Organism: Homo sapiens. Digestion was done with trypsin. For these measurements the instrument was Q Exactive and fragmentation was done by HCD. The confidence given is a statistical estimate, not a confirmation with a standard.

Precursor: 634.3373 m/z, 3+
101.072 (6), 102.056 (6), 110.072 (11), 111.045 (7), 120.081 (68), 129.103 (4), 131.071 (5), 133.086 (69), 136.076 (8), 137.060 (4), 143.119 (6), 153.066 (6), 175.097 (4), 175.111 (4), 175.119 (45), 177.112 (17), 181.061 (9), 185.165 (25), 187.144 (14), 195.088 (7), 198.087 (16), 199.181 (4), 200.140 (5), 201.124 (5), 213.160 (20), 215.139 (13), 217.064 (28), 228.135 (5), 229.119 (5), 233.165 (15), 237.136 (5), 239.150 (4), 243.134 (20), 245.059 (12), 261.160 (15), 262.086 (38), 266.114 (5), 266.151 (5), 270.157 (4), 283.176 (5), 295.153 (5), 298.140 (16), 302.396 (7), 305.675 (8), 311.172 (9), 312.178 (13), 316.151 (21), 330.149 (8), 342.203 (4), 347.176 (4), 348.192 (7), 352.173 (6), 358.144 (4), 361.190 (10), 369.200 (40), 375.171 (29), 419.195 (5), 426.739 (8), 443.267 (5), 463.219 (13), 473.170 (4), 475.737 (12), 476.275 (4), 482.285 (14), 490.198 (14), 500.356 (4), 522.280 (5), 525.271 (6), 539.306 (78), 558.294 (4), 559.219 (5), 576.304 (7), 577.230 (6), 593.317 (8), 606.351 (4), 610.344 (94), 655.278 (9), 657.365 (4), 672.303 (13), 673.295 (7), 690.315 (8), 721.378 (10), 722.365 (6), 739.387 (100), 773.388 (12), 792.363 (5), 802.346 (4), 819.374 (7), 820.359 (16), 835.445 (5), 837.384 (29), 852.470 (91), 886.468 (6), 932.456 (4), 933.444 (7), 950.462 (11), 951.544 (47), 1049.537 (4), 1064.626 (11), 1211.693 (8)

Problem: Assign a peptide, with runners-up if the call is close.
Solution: M(+15.99)NIDSIFIVLEAGIGHR
Reliability: 99%

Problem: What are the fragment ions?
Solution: {"E immonium": 102.056, "H immonium": 110.072, "F immonium": 120.081, "y1": 175.119, "internal IV-CO": 185.165, "internal GH": 195.088, "b2-CH4SO": 198.087, "internal NI-CO": 200.140, "internal SI": 201.124, "internal IV": 213.160, "internal LE-CO": 215.139, "internal NI": 228.135, "internal ID": 229.119, "internal IF-CO": 233.165, "internal LE": 243.134, "b2-NH3": 245.059, "internal IF": 261.160, "b2": 262.086, "y5++": 270.157, "y2-NH3": 295.153, "internal IDS-H2O": 298.140, "y6++": 305.675, "b3-CH4SO": 311.172, "y2": 312.178, "internal IDS": 316.151, "internal VLE": 342.203, "a3": 347.176, "internal SIF": 348.192, "y3-NH3": 352.173, "b3-NH3": 358.144, "y7-H2O++": 361.190, "y3": 369.200, "b3": 375.171, "y8++": 426.739, "internal DSIF": 463.219, "b4-NH3": 473.170, "y9++": 476.275, "y4": 482.285, "b4": 490.198, "y5-NH3": 522.280, "y5": 539.306, "b5-H2O": 559.219, "b5": 577.230, "y6-NH3": 593.317, "y11++": 606.351, "y6": 610.344, "b6-H2O": 672.303, "b6-NH3": 673.295, "b6": 690.315, "y7-H2O": 721.378, "y7-NH3": 722.365, "y7": 739.387, "b7-CH4SO": 773.388, "b7-H2O": 819.374, "b7-NH3": 820.359, "y8-NH3": 835.445, "b7": 837.384, "y8": 852.470, "b8-CH4SO": 886.468, "b8-H2O": 932.456, "b8-NH3": 933.444, "b8": 950.462, "y9": 951.544, "b9": 1049.537, "y10": 1064.626, "y11": 1211.693}

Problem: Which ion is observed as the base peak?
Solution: m/z 739.387: y7, the last 7 residues (EAGIGHR), charge 1+.